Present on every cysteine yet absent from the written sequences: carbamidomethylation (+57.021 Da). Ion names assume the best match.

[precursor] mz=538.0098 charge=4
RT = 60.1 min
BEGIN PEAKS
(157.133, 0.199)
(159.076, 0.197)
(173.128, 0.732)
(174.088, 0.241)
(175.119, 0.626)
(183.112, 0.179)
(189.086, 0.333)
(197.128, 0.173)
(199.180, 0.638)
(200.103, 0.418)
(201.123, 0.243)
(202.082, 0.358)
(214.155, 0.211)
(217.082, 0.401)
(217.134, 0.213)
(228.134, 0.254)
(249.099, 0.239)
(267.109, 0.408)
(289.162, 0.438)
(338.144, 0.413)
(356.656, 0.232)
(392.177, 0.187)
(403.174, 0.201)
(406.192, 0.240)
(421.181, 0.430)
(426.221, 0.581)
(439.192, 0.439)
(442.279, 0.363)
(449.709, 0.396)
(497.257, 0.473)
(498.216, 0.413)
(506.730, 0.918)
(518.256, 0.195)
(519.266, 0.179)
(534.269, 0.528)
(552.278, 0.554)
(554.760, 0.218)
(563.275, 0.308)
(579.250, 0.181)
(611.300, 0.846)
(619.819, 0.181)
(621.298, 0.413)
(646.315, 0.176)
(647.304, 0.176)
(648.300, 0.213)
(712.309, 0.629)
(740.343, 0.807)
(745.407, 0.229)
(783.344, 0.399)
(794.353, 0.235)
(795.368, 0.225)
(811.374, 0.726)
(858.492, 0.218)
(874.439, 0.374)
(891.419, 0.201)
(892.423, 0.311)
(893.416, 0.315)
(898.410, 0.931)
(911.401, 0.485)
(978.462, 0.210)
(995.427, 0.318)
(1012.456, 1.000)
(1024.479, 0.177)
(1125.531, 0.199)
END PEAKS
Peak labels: 175.119 [y1+], 289.162 [y2+], 426.221 [y3+], 497.257 [y4+], 611.300 [y5+], 740.343 [y6+], 811.374 [y7+], 406.192 [y7++], 898.410 [y8+], 449.709 [y8++], 1012.456 [y9+], 506.730 [y9++], 1125.531 [y10+], 563.275 [y10++], 619.819 [y11++], 267.109 [b2+], 338.144 [b3+], 439.192 [b4+], 552.278 [b5+], 712.309 [b6+], 356.656 [b6++], 783.344 [b7+], 392.177 [b7++], 911.401 [b8+], 1024.479 [b9+], 794.353 [y7-NH3+], 995.427 [y9-NH3+], 498.216 [y9-NH3++], 554.760 [y10-NH3++], 249.099 [b2-H2O+], 421.181 [b4-H2O+], 534.269 [b5-H2O+], 159.076 [internal SA], 174.088 [internal NS-CO], 200.103 [internal AQ], 202.082 [internal NS], 228.134 [internal IN]
Best match: EHATLCAQLINSAENAHNR (0.98)
Formula: C87H141N31O31S
Calculated mass: 2148.0130 Da
Mass error: -1.4 ppm
Explained intensity: 69%
Backbone bonds with an ion: 17 of 18
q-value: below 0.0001
Protein match: Citrate lyase beta subunit (CitE) (Rmet_2490, Q1LKF9)
Location: 61-79
Precursor neutral mass: 2148.010 Da
Stretches of unproven order: E1-H2

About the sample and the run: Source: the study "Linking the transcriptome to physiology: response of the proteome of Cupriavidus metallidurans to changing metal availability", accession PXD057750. The origin of the sample is Cupriavidus metallidurans CH34. Proteolytic enzyme: trypsin. These are HCD spectra acquired on Orbitrap Exploris 480.